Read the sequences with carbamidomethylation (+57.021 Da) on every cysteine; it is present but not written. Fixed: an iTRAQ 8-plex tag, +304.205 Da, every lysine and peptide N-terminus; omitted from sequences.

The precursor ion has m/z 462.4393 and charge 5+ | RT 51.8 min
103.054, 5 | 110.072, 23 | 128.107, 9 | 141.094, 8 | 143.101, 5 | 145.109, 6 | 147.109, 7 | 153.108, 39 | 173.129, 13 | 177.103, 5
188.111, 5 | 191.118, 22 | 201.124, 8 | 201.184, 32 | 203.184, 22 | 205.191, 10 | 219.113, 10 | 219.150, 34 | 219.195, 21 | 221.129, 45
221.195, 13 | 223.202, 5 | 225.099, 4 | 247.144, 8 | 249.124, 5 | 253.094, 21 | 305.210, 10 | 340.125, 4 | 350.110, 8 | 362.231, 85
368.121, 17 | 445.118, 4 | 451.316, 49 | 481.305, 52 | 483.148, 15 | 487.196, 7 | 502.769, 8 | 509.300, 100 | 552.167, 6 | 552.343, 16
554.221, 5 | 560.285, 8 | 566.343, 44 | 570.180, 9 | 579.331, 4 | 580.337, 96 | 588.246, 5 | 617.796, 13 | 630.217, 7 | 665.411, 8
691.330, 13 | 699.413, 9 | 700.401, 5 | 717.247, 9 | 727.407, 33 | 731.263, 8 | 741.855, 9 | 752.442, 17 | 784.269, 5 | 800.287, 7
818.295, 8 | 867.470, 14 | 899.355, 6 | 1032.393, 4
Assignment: GFAFVTFDDHDSVDK
Est. probability: 99%
Other candidates: none found
PTMs: only the fixed ones
Mass error: -1.4 ppm
Bond coverage: 14 of 14
Measured neutral mass: 2307.160 Da
Order taken from the database: none
Interpreted peaks: 110.072 imm. H | 173.129 internal VT-CO | 191.118 internal FA-CO | 201.124 internal VT | 219.113 internal FA | 219.150 internal FV-CO | 221.129 internal TF-CO | 225.099 internal DH-CO | 247.144 internal FV | 249.124 internal TF | 253.094 internal DH | 305.210 whole tag | 340.125 internal HDS | 362.231 b1 | 368.121 internal DDH | 451.316 y1 | 481.305 a2 | 483.148 internal DDHD | 502.769 y6²⁺ | 509.300 b2 | 552.343 a3 | 560.285 y7²⁺ | 566.343 y2 | 580.337 b3 | 617.796 y8²⁺ | 665.411 y3 | 691.330 y9²⁺ | 699.413 a4 | 727.407 b4 | 741.855 y10²⁺ | 752.442 y4 | 867.470 y5

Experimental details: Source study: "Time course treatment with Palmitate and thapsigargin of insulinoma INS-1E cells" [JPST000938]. The specimen is from Rattus rattus. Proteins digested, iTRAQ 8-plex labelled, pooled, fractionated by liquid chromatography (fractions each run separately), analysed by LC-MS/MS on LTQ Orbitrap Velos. Conditions of this sample: material: INS-1E insulinoma cells; strain: INS-1E. Proteins were proteolysed with trypsin. Acquisition details: instrument LTQ Orbitrap Velos, fragmentation HCD.